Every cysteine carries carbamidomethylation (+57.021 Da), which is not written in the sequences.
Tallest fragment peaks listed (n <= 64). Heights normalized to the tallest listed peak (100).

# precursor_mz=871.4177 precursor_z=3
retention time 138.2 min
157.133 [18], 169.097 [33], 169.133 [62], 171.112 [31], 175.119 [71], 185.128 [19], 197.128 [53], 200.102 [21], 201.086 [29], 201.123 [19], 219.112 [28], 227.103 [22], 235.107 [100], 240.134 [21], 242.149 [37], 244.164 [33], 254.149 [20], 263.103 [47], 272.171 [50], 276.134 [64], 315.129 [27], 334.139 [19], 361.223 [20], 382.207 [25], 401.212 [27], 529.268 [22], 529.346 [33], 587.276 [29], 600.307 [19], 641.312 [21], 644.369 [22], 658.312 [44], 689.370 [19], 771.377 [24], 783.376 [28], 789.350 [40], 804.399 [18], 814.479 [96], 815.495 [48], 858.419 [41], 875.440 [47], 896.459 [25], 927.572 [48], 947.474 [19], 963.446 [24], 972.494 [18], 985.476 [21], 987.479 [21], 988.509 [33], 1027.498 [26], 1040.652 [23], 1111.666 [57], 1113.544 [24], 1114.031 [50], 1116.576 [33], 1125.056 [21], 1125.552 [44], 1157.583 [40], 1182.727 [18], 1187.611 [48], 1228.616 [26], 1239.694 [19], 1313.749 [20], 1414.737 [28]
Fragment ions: [(175.119, "y1"), (689.370, "y5"), (804.399, "y6"), (875.440, "y7"), (988.509, "y8"), (1116.576, "y9"), (1187.611, "y10"), (1414.737, "y13"), (896.459, "y16^2"), (1125.056, "y20^2"), (263.103, "b2"), (858.419, "y7-NH3"), (235.107, "a2"), (242.149, "internal AVA"), (276.134, "internal FGA"), (334.139, "internal EFG"), (1125.552, "y20^2 13C")]
Assignment: DFTPVCTTEFGAVAQLADEWAKR - very high, 99%
Elemental formula: C116H174N30O37S
Backbone bonds with an ion: 11 of 22
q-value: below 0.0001
Protein: Alkyl hydroperoxide reductase C (SPO3383, Q5LN29)
Organism: Ruegeria pomeroyi
Observed mass: 2611.231 Da
Order taken from the database: D1-F2, P4-T7, T8-F10, G11-V13, E19-K22
Probable co-eluting peptide: GQAM[Oxidation]QSAVPVGQGAMAAILGLDLAAVR, charge 3, m/z 871.13; its peaks: y5 529.346, y6 644.369, b8 789.350, y8 814.479, b10 985.476, y10 1040.652, y12 1182.727

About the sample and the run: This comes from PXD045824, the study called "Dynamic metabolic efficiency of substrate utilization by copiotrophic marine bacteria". The study covers Alteromonas macleodii and Ruegeria pomeroyi DSS-3. Sample details: strain: DSS-3; material: cells; medium: glucose + acetate. Digestion: trypsin. Acquired on Orbitrap Fusion.